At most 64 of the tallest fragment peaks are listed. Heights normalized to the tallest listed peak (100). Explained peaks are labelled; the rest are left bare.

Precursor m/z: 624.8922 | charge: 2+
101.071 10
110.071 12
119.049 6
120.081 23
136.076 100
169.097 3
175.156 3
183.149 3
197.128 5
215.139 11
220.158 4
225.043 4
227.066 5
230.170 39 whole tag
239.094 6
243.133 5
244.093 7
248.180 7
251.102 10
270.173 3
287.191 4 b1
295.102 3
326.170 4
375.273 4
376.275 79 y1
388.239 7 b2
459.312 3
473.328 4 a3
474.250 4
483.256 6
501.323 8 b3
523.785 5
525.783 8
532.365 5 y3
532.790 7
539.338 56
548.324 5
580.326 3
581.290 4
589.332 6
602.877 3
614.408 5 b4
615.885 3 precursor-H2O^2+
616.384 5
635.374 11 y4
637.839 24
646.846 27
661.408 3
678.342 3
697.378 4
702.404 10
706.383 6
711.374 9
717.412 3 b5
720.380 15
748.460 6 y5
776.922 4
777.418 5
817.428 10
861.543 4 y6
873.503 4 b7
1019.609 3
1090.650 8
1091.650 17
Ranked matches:
  [+229.1629]-GTLICGVK[+229.1629] | 0.99
Mods: a TMT 6/10/11-plex tag on the N-terminus and a TMT 6/10/11-plex tag on K8
Error: +1.7 ppm
Intensity explained: 27%
Protein match: Amino acid ABC transporter substrate-binding protein (DQK91_12575, A0A6P1ZHA6)
Location: 34-41
Taxon: Oceanidesulfovibrio marinus
Residues the ladder does not order: G6-V7

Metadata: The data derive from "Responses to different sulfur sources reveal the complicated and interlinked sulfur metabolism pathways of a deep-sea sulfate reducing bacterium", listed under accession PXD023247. Derived from Oceanidesulfovibrio marinus. Recorded for this sample: run type: fraction series; strain: CS1; material: cells. Peptides were produced with trypsin as the protease. Instrument: Q Exactive Plus; fragmentation: HCD.